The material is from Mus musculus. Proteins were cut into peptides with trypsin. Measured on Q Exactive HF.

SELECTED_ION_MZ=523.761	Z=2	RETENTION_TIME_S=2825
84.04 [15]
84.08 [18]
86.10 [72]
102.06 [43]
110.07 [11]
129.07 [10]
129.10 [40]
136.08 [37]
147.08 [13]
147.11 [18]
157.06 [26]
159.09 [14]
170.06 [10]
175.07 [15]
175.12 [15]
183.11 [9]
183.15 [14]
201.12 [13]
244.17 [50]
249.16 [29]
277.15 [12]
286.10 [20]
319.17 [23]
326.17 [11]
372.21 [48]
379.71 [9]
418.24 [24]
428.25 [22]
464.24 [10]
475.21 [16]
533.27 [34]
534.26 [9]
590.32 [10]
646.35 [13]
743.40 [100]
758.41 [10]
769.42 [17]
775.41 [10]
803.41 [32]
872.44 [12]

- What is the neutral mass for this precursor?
  Taking the proton mass 1.00728 off the m/z and then multiplying by 2 gives 1045.507 Da.

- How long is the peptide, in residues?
  Residue count: 10.

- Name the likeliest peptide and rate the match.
  1. SSEPLDVGSR (99%)

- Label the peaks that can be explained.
  84.04 (E-H2O immonium); 86.10 (L/I immonium); 102.06 (E immonium); 147.08 (a2); 157.06 (b2-H2O); 175.07 (b2); 175.12 (y1); 286.10 (b3-H2O); 319.17 (y3); 326.17 (int(PLD)); 372.21 (y7++); 418.24 (y4); 533.27 (y5); 534.26 (y5 13C); 646.35 (y6); 743.40 (y7); 872.44 (y8)